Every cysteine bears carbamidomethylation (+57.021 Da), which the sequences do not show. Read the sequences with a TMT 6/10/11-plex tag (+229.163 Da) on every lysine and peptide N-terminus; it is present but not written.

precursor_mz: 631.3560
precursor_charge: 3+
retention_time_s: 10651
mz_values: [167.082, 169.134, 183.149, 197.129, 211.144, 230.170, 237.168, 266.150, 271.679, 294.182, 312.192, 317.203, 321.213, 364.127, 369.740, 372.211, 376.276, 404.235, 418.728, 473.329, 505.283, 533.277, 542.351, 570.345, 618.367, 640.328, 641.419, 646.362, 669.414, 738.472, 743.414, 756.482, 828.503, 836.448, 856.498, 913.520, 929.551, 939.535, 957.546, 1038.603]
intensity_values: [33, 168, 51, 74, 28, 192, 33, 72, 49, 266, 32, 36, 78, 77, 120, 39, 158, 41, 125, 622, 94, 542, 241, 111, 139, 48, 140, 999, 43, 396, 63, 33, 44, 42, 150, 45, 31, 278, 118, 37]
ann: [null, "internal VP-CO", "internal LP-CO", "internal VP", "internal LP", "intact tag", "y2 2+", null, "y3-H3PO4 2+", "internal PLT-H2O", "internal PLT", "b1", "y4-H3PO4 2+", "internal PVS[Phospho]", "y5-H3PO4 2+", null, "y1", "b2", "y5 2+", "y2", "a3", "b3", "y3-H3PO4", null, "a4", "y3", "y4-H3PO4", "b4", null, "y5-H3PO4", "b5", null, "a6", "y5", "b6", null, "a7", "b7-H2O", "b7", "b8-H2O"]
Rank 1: SSELPLTVPVS[Phospho]PK (99%)
PTMs: phosphorylation on S11
Formula: C77[13C]8H145N16[15N]2O27P
Order not shown by the fragments: P9-V10

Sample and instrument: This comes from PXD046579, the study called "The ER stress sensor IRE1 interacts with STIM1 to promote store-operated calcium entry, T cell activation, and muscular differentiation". Species sampled: Mus musculus. Phosphoproteomic comparison of IRE1 knockout mouse embryonic fibroblasts with knockout cells re-expressing HA-tagged IRE1, grown in 25 mM glucose medium. Biological replicates of both genotypes were TMT-labelled, pooled and analysed in a single multiplexed run after phosphopeptide enrichment. Sample conditions: strain: mouse embryonic fibroblasts; material: cells; medium: 25 mM glucose medium; extract: Fe-NTA phosphopeptide enrichment; mixed genotypes: IRE1 knockout and IRE1 knockout with IRE1-HA re-expression. The peptides come from proteins digested with trypsin. How were the spectra acquired? On Orbitrap Fusion Lumos, using HCD.